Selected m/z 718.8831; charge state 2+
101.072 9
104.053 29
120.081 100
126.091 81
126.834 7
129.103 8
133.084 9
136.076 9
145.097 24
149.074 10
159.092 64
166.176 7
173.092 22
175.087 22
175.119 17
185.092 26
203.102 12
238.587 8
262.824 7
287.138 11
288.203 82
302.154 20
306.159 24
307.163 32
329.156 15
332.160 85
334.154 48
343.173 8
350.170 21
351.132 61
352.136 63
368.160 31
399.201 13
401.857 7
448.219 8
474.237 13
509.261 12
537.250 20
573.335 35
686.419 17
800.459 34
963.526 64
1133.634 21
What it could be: {"TAMK[Acetyl]YNLGLDLR": "almost certain, 99%"}
Modifications: acetylation on K4; Elemental formula: C63H105N17O19S; Calculated mass: 1435.7493 Da; Precursor mass error: +1.6 ppm; Protein match: Glutamate dehydrogenase 1, mitochondrial (Glud1, P26443); Location: 524-535; Precursor neutral mass: 1435.752 Da; Order taken from the database: T1-A2, G8-D10
Fragment ions:
104.053 → imm. M
126.091 → imm. K(ac)-NH3
136.076 → imm. Y
145.097 → a2
173.092 → b2
175.119 → y1
288.203 → y2
448.219 → internal-K[Acetyl]YN
474.237 → b4
509.261 → b9-NH3^2
573.335 → y5
686.419 → y6
800.459 → y7
963.526 → y8
1133.634 → y9

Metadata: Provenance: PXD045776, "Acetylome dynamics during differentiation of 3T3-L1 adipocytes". Sample organism: Mus musculus. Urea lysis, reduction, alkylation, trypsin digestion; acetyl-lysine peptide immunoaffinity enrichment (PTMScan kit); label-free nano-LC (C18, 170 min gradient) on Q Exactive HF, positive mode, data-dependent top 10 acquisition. Recorded for this sample: strain: 3T3-L1; material: differentiating adipocyte cells; extract: acetyl-lysine peptide immunoaffinity enrichment. Protease used: trypsin. These spectra were measured on Q Exactive HF.